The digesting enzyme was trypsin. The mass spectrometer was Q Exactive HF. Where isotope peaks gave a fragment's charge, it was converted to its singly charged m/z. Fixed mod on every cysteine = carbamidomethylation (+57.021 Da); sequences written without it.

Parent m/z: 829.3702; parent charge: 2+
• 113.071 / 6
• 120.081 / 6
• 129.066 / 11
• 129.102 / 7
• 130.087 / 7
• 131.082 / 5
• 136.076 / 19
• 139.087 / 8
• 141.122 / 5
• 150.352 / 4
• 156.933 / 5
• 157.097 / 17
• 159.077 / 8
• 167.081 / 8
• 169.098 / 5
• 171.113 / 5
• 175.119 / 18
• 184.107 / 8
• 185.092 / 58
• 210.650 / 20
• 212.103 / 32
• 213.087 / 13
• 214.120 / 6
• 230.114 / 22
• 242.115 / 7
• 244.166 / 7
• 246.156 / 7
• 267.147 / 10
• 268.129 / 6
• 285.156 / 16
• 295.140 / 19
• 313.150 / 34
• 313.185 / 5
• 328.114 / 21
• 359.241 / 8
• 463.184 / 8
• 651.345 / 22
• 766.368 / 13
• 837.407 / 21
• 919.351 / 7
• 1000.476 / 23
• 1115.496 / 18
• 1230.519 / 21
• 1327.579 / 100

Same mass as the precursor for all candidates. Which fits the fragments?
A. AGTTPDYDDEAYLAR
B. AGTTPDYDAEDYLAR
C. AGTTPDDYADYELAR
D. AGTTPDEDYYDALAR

(C)
Matched fragment ions of the b and y series: 9 for A, 10 for B, 12 for C and 8 for D.

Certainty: 99%
Assigned peaks:
- y1, 175.119
- y2, 246.156
- y3, 359.241
- y5, 651.345
- y6, 766.368
- y7, 837.407
- y8, 1000.476
- y9, 1115.496
- y10, 1230.519
- y11, 1327.579
- b2, 129.066
- b3, 230.114
- b3-H2O, 212.103
- b4-H2O, 313.150
- int. GT-CO, 131.082
- int. GT, 159.077
- int. PD-CO, 185.092
- int. PD, 213.087
- int. PDD, 328.114
- Y immonium, 136.076